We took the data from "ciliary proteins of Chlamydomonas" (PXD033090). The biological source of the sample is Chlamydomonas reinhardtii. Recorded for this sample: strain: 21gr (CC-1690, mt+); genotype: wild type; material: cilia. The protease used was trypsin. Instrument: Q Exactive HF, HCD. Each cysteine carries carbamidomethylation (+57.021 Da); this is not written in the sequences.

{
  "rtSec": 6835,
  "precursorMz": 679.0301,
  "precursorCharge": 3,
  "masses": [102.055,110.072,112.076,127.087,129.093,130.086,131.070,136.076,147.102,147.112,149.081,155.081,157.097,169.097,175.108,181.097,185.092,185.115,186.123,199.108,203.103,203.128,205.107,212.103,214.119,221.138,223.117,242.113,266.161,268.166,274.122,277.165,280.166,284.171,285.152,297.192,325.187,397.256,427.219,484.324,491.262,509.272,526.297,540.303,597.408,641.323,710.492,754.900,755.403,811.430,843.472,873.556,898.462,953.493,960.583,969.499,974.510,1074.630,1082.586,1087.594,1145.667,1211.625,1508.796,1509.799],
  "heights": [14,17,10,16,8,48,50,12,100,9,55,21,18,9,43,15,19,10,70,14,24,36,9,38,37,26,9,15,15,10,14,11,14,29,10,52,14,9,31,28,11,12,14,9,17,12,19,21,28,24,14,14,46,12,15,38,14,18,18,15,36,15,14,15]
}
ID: TTGPGLPTVELASGLDELHK (confidence 0.99)
Modified residues: none; Share of listed intensity explained: 43%; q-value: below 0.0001; Neutral mass: 2034.068 Da
Fragment matches:
* 102.055 = imm E
* 110.072 = imm H
* 130.086 = y1-NH3
* 147.112 = y1
* 175.108 = a2
* 185.092 = b2-H2O
* 203.103 = b2
* 212.103 = int GPG
* 242.113 = b3-H2O
* 266.161 = y2-H2O
* 268.166 = int PGL
* 284.171 = y2
* 325.187 = int GPGL
* 397.256 = y3
* 427.219 = int PTVE
* 509.272 = b6-H2O
* 526.297 = y4
* 540.303 = int PTVEL
* 641.323 = y5
* 754.900 = y14++
* 755.403 = y14++ 13C
* 811.430 = y7
* 898.462 = y8
* 953.493 = b10
* 969.499 = y9
* 1082.586 = y10
* 1211.625 = y11
* 1508.796 = y14
* 1509.799 = y14 13C